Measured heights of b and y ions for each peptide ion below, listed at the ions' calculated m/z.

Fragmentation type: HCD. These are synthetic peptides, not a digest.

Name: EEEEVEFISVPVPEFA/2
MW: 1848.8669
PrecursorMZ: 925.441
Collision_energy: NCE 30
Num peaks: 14
237.12 16 y2
259.09 10 b2
366.17 3 y3
388.14 7 b3
463.22 100 y4
517.18 8 b4
562.29 2 y5
616.25 10 b5
659.34 28 y6
745.29 9 b6
758.41 4 y7
892.36 9 b7
1005.44 5 b8
1092.47 1 b9

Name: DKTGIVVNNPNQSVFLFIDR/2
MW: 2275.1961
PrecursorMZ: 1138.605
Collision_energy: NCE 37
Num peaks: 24
175.12 68 y1
244.13 28 b2
290.15 16 y2
345.18 14 b3
402.20 17 b4
403.23 20 y3
515.28 23 b5
550.30 29 y4
614.35 22 b6
663.38 20 y5
713.42 9 b7
807.42 3 b15++
810.45 28 y6
827.46 9 b8
909.52 10 y7
941.51 7 b9
996.55 21 y8
1124.61 11 y9
1238.65 11 y10
1335.71 100 y11
1449.75 31 y12
1563.79 46 y13
1662.86 36 y14
1761.93 16 y15

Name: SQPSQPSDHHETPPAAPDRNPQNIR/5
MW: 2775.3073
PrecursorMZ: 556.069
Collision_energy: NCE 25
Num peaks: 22
216.10 66 b2
313.15 7 b3
370.53 32 y9+++
371.20 5 y6++
394.21 5 y10+++
449.25 5 y7++
482.59 37 y13+++
506.77 2 y8++
555.29 100 y9++
590.81 15 y10++
604.97 5 y16+++
626.33 20 y11++
650.66 15 y17+++
666.28 7 b12++
674.86 29 y12++
723.38 15 y13++
750.37 32 y20+++
773.91 5 y14++
798.86 12 b15++
822.06 10 y22+++
834.37 5 b16++
838.43 2 y15++

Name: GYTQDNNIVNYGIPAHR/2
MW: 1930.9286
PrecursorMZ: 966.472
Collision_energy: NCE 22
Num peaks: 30
175.12 11 y1
221.09 1 b2
312.18 6 y2
322.14 2 b3
383.21 2 y3
480.27 100 y4
565.23 5 b5
593.35 5 y5
650.37 19 y6
679.27 2 b6
684.36 5 y12++
741.88 2 y13++
793.31 2 b7
805.91 7 y14++
813.44 11 y7
856.43 17 y15++
906.40 9 b8
927.48 25 y8
1005.46 8 b9
1026.55 25 y9
1119.51 4 b10
1139.63 6 y10
1253.67 4 y11
1282.57 6 b11
1339.59 3 b12
1367.72 7 y12
1452.68 20 b13
1482.74 4 y13
1620.77 1 b15
1757.82 4 b16

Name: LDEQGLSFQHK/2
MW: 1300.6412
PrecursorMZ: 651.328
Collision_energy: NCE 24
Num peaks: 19
147.11 18 y1
229.12 45 b2
284.17 27 y2
358.16 29 b3
412.23 10 y3
472.75 16 y8++
486.22 18 b4
537.27 100 y9++
543.24 14 b5
559.30 20 y4
594.79 69 y10++
646.33 80 y5
656.33 14 b6
759.41 18 y6
816.44 100 y7
944.49 27 y8
1073.54 20 y9
1155.54 14 b10
1188.56 6 y10

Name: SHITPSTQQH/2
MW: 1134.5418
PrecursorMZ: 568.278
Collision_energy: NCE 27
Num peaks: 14
156.08 88 y1
225.10 100 b2
338.18 54 b3
362.68 4 b7++
439.23 29 b4
513.24 7 y4
524.76 16 y9++
600.27 6 y5
697.33 63 y6
724.36 6 b7
798.37 61 y7
852.42 5 b8
911.46 50 y8
980.48 15 b9

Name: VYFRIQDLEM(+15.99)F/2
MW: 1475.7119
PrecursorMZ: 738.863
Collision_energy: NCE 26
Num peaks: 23
166.09 14 y1
263.14 14 b2
313.12 62 y2
410.21 3 b3
442.16 14 y3
461.74 5 b7++
518.28 5 b8++
555.25 5 y4
566.31 9 b4
582.81 25 b9++
656.32 24 b10++
670.28 9 y5
679.39 13 b5
798.33 3 y6
807.45 41 b6
911.42 3 y7
922.48 37 b7
1035.56 51 b8
1067.52 4 y8
1164.60 100 b9
1214.59 17 y9
1311.64 9 b10
1377.65 2 y10

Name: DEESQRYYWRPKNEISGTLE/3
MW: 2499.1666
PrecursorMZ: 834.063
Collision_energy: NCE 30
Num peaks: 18
148.06 73 y1
245.08 26 b2
261.14 100 y2
362.19 4 y3
373.16 3 b6++
374.12 5 b3
419.21 3 y4
506.25 5 y5
707.31 38 b10++
745.31 5 b6
819.89 12 b12++
908.37 5 b7
941.43 70 b14++
997.97 45 b15++
1041.49 32 b16++
1070.00 41 b17++
1120.52 73 b18++
1177.06 19 b19++

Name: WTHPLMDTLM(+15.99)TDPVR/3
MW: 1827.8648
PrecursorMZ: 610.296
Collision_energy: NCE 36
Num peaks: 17
175.12 14 y1
186.12 3 y3++
274.19 2 y2
367.68 1 y6++
371.24 100 y3
425.19 14 b3
486.27 11 y4
491.73 2 b8++
587.31 26 y5
635.33 5 b5
734.35 20 y6
766.37 4 b6
778.35 1 b13++
847.43 2 y7
881.40 7 b7
982.45 9 b8
1095.53 2 b9

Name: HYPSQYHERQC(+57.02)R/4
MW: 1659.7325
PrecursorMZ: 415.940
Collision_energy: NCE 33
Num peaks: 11
175.12 22 y1
295.81 10 y6+++
301.13 93 b2
374.68 25 y5++
443.21 100 y6++
454.21 20 y10+++
485.21 11 b4
524.74 77 y7++
588.77 25 y8++
632.29 74 y9++
680.81 22 y10++

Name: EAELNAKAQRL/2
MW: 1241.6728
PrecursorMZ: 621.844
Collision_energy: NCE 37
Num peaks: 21
132.10 1 y1
201.09 44 b2
288.20 8 y2
308.20 4 y5++
330.13 40 b3
343.72 6 y6++
400.74 18 y7++
416.26 16 y3
443.21 2 b4
457.28 17 y8++
487.30 60 y4
521.80 9 y9++
556.30 9 b10++
557.32 7 y10++
615.39 51 y5
628.29 1 b6
686.43 60 y6
800.47 100 y7
913.56 36 y8
1042.60 18 y9
1113.64 2 y10